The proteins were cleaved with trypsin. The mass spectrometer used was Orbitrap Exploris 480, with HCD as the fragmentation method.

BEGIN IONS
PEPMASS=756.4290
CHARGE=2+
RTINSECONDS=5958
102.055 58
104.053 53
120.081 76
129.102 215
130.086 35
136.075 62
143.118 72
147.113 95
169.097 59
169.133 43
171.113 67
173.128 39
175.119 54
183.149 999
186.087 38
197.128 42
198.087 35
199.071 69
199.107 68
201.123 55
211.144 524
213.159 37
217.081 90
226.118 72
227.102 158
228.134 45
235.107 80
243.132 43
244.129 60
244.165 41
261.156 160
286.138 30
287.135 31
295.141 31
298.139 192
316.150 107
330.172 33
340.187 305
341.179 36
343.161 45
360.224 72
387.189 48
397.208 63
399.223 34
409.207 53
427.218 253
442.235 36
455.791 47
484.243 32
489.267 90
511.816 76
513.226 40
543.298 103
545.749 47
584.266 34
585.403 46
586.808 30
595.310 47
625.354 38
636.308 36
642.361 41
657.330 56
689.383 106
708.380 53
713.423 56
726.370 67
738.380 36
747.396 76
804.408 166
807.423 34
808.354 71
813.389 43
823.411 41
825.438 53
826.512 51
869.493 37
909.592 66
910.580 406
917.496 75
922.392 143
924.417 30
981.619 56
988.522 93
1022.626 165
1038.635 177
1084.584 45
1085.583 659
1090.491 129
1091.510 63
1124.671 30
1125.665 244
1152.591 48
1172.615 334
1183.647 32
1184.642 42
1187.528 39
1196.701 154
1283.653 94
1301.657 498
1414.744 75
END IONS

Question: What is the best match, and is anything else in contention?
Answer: DTVASGAPIN(+0.98)AILLR - high, 95%

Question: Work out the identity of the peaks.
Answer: 175.119 y1; 199.071 b2-H2O; 217.081 b2; 298.139 b3-H2O; 316.150 b3; 387.189 b4; 455.791 y8++; 513.226 b6-H2O; 584.266 b7-H2O; 585.403 y5; 910.580 y8; 981.619 y9; 1038.635 y10; 1125.665 y11; 1196.701 y12

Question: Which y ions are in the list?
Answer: y1, y5, y8, y9, y10, y11 and y12.

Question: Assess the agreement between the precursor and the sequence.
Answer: The calculated m/z equals 756.4250; accordingly, the error equals +5.2 ppm.

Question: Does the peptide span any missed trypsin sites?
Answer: The peptide contains none.

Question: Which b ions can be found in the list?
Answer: b2, b3 and b4.